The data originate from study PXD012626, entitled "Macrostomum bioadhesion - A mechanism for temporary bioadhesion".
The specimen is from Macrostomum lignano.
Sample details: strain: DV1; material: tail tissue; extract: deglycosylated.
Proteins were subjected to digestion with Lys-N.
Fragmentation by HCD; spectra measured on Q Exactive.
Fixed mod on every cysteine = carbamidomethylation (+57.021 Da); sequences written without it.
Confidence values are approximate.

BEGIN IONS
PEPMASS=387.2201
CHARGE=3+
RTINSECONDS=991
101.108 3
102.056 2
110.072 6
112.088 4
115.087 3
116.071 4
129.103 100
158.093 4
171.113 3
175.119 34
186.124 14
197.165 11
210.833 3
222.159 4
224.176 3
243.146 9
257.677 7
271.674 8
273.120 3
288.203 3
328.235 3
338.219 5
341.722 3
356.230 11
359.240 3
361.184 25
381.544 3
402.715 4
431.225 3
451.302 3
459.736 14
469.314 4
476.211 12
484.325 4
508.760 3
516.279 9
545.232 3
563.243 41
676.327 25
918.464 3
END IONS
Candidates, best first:
1. KLGGKLSDADR, very high
PTMs: none
Elemental formula: C48H86N16O17
Calculated monoisotopic mass: 1158.6357 Da
Precursor mass error: +2.4 ppm
Share of listed intensity explained: 59%
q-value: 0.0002
Precursor neutral mass: 1158.638 Da
Assignments: 563.24 (y5); 175.12 (y1); 361.18 (y3); 676.33 (y6); 459.74 (y9^2); 186.12 (internal GK); 476.21 (y4); 356.23 (b4); 516.28 (y10^2); 243.15 (internal GGK); 338.22 (b4-18); 158.09 (y1-17); 484.33 (b5); 112.09 (immonium R-17); 402.72 (y7^2); 171.11 (internal LG); 101.11 (a1); 273.12 (y2-17); 431.23 (y8^2); 545.23 (y5-18); 918.46 (y9); 381.54 (parent-17^3); 328.24 (a4); 224.18 (b2-18)